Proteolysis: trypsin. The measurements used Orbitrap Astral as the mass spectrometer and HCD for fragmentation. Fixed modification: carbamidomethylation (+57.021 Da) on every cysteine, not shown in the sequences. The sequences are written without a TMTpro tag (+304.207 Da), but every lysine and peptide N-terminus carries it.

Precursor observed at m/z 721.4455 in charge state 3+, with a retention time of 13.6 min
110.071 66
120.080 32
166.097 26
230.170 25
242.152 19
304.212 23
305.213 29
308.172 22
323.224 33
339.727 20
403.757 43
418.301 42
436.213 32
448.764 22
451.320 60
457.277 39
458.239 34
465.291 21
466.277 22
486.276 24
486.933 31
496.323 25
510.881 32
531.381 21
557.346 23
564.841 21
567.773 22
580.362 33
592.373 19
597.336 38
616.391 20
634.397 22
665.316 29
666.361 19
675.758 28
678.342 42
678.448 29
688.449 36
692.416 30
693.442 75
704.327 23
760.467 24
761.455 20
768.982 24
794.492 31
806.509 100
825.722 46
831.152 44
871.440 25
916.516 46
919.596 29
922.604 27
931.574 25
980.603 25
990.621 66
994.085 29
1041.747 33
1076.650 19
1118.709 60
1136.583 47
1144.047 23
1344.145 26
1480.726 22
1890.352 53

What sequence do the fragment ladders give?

The uncharged mass of the precursor at m/z 721.4455 (3+) is 2161.315 Da.

Start at 19.018 (water plus a proton) and follow the y series from the C-terminus:
y1 451.320: +432.302 = K(+304.21)
y2 580.362: +129.042 = E
y3 693.442: +113.080 = L/I
y4 794.492: +101.050 = T
Remainder from the last y ion to MH+: 1367.83 = unidentified residues

For the b series, read from the N-terminus and start from a proton (1.007):
b1 418.301: +417.294 = L/I with the terminal +304.21
b2 531.381: +113.080 = L/I
b3 678.448: +147.067 = F
b4 806.509: +128.061 = Q
b5 919.596: +113.087 = L/I
b6 990.621: +71.025 = A

Across the two ladders, b 990.621 to the complement of y 794.492: 378.22 = unidentified residues

Putting the steps together: LLFQLA[378.22 Da]TLEK. This is not a full sequence. Leu and Ile weigh the same, so both are written L.

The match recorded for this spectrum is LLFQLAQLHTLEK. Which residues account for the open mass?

Gap 378.22 -> QLH (378.202)
Its calculated mass is 2161.312 Da, and the precursor gives 2161.315.

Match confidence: 99%
Fragment annotation: 451.320 is y1, 580.362 is y2, 693.442 is y3, 794.492 is y4, 466.277 is y5++, 418.301 is b1, 531.381 is b2, 678.448 is b3, 806.509 is b4, 919.596 is b5, 990.621 is b6, 457.277 is y5-H2O++, 110.071 is H immonium, 120.080 is F immonium, 305.213 is cleaved tag